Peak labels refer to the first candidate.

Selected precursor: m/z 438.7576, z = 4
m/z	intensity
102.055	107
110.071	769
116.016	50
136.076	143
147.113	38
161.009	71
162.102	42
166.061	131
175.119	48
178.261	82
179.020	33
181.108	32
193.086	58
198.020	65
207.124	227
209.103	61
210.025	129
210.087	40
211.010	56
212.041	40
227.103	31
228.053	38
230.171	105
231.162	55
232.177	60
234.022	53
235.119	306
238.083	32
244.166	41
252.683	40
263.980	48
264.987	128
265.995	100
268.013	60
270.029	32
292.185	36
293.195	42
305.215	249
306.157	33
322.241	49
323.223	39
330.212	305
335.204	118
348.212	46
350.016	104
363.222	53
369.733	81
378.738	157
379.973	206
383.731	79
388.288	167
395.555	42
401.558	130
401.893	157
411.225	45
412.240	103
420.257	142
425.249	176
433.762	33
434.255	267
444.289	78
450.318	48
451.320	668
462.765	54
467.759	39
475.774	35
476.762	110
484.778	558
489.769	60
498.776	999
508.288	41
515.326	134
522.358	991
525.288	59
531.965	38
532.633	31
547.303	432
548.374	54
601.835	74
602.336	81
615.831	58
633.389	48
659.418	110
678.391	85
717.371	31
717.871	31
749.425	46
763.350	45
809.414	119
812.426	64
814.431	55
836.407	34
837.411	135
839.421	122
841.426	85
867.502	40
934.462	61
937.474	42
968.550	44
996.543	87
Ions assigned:
498.776  b6^2
522.358  y2
110.071  immonium H
451.320  y1
484.778  y6-H2O^2
547.303  b7^2
235.119  internal PH
330.212  y3^2
434.255  b5^2
305.215  whole tag
207.124  internal PH-CO
425.249  b5-H2O^2
378.738  y4^2
136.076  immonium Y
515.326  b2-NH3
659.418  y3
102.055  immonium E
996.543  b6
678.391  b3-NH3
602.336  y8-H2O^2 M+1
383.731  b4^2
601.835  y8-H2O^2
209.103  internal HA
489.769  b6-H2O^2
615.831  b8^2
231.162  b1^2
348.212  b3^2
749.425  b4-NH3
968.550  y6-H2O
867.502  b5
306.157  internal PHA
181.108  internal HA-CO
227.103  internal EP
Best candidate: [TMTpro]-RAYATEPHAK[TMTpro]
Certainty: confident, 99%
PTMs: a TMTpro tag on the N-terminus and a TMTpro tag on K10; Molecular formula: C66[13C]14H128N18[15N]4O21; Theoretical neutral mass: 1750.9975 Da; Cleavages seen: 8 of 9; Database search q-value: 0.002; Organism: Mus musculus; Observed mass: 1751.001 Da; Residues the ladder does not order: A2-Y3

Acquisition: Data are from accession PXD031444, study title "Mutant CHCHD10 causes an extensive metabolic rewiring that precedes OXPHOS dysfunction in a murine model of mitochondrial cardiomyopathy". The specimen is from Mus musculus. Conditions of this sample: material: heart. Proteolysis was carried out with trypsin. Spectra were recorded on Orbitrap Fusion Lumos using HCD fragmentation.